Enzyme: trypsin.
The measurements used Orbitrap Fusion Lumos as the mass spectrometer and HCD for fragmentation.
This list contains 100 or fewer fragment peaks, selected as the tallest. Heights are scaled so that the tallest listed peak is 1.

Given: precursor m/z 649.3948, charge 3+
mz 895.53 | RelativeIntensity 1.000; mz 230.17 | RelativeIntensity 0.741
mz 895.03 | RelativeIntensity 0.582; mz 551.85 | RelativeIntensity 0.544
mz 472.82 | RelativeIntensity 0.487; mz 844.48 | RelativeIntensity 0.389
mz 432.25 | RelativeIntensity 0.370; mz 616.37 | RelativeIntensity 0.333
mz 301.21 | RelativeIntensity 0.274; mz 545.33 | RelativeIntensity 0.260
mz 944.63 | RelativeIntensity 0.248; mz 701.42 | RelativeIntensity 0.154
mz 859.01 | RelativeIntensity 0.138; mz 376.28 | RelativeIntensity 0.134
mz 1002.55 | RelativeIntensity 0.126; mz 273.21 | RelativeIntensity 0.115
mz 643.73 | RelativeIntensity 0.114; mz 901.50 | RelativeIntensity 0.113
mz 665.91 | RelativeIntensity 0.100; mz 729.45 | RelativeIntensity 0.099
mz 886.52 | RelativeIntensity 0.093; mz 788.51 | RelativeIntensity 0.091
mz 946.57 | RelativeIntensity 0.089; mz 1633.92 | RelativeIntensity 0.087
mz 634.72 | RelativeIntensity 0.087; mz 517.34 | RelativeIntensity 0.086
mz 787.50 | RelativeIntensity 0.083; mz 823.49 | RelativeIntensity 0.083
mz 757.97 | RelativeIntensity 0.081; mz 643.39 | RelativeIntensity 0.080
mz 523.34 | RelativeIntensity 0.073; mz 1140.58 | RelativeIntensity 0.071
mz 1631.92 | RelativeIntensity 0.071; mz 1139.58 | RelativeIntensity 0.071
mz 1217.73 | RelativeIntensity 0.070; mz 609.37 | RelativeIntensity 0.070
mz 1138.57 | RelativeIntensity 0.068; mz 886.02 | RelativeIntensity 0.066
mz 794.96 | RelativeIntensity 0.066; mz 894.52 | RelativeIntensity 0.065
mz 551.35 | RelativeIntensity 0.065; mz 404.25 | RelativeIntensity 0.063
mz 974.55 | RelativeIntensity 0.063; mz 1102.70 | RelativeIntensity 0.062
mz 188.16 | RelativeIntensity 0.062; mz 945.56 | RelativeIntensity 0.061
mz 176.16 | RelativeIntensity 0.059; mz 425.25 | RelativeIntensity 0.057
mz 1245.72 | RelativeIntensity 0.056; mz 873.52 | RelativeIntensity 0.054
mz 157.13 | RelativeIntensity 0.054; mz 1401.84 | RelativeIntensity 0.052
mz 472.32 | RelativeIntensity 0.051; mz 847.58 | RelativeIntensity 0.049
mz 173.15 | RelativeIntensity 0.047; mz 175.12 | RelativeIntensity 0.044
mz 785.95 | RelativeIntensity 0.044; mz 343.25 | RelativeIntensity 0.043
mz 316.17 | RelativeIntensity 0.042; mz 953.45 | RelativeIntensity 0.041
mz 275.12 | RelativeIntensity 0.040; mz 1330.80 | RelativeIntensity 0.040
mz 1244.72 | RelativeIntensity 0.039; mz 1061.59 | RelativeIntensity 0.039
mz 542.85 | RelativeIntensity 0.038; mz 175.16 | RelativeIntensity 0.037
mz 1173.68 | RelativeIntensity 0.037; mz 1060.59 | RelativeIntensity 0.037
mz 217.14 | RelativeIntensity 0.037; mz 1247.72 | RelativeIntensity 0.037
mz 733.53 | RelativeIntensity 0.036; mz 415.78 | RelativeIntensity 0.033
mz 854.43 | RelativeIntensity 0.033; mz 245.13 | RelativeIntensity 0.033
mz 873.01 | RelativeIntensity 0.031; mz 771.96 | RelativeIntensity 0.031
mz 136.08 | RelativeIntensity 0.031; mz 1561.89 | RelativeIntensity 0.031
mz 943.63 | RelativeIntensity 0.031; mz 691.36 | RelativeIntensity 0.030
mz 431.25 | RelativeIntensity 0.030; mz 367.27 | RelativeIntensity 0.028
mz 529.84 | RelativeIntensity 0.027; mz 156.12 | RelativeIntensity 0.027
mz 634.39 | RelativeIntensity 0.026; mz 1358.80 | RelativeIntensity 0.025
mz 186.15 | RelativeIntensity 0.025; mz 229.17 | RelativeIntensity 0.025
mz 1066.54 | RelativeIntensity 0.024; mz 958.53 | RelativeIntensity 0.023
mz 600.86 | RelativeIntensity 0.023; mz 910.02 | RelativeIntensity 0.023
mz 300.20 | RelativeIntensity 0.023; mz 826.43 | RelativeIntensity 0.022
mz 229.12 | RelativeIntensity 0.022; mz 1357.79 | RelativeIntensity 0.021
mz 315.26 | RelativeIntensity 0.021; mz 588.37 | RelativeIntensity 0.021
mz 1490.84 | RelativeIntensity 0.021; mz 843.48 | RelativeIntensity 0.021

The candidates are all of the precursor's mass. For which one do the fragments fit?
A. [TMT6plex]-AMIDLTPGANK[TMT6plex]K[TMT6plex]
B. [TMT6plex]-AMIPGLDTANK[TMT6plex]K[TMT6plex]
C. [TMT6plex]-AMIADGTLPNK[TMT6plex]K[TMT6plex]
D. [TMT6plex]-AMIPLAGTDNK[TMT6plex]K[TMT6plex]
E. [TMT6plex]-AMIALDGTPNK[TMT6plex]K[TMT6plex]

Final answer: E, [TMT6plex]-AMIALDGTPNK[TMT6plex]K[TMT6plex]. Matched b and y ion counts: 12 for A, 13 for B, 18 for C, 12 for D and 26 for E.

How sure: confident
Ion assignments:
- y1, 376.28
- y2, 733.53
- y2^2, 367.27
- y3, 847.58
- y4, 944.63
- y4^2, 472.82
- y5^2, 523.34
- y6, 1102.70
- y6^2, 551.85
- y7, 1217.73
- y7^2, 609.37
- y8, 1330.80
- y8^2, 665.91
- y9, 1401.84
- y9^2, 701.42
- y10^2, 757.97
- y11^2, 823.49
- b1, 301.21
- b2, 432.25
- b3, 545.33
- b4, 616.37
- b5, 729.45
- b6, 844.48
- b7, 901.50
- b8, 1002.55
- b11^2, 785.95
- y3-NH3^2, 415.78
- y6-H2O^2, 542.85
- y7-NH3^2, 600.86
- a1, 273.21
- a2, 404.25
- a3, 517.34
- a4, 588.37
- a7, 873.52
- a8, 974.55
- precursor-H2O^3, 643.39
- precursor-NH3^3, 643.73
- internal-MI-CO, 217.14
- internal-LD, 229.12
- internal-MI, 245.13
- internal-MIA, 316.17
- whole tag, 230.17